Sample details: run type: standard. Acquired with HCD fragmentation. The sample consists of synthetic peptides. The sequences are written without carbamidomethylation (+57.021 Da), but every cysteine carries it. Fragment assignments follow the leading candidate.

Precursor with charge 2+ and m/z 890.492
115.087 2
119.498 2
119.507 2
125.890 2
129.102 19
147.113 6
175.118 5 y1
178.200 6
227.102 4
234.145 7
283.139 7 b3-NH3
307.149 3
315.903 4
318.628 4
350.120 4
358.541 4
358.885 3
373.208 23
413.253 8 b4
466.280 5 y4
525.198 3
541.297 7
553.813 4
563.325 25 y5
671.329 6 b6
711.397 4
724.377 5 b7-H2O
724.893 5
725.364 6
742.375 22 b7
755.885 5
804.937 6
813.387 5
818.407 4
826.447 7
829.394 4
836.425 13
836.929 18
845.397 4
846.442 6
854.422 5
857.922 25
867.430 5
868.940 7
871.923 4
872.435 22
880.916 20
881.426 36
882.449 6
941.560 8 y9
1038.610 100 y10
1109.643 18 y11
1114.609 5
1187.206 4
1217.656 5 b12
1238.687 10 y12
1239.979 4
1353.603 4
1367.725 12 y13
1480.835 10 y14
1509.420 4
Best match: NGKLEEAPPPALPPPPR 0.99
Elemental formula: C81H130N22O23
Explained intensity: 42%
Backbone bonds with an ion: 9 of 16